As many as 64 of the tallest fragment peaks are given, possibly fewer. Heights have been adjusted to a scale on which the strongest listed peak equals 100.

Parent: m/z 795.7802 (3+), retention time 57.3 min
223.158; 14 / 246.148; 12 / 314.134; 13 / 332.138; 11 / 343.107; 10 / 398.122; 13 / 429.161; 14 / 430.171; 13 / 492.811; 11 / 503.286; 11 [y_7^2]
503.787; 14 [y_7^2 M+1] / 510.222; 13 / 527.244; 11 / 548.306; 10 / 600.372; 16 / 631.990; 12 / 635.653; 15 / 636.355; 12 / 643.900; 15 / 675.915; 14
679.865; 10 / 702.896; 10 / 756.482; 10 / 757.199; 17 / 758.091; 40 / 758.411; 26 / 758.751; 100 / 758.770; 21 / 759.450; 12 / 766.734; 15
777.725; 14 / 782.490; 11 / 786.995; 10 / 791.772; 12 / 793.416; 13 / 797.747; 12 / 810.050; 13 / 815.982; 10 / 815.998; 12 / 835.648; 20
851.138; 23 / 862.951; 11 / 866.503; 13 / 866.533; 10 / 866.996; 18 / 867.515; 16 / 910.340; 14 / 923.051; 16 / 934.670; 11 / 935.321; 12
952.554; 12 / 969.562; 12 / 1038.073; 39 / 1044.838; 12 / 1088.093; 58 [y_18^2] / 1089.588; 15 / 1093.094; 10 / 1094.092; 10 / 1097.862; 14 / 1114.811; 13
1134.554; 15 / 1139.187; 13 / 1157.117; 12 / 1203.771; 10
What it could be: {"LPTDDITLIIAVDWFLDRLR": "60%"}

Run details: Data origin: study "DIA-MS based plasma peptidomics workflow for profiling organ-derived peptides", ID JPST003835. The biological material was derived from Mus musculus. Sample details: material: cerebellum; extract: endogenous peptide extract. No protease step here; the peptides were measured undigested. The mass spectrometer used for acquisition was timsTOF HT.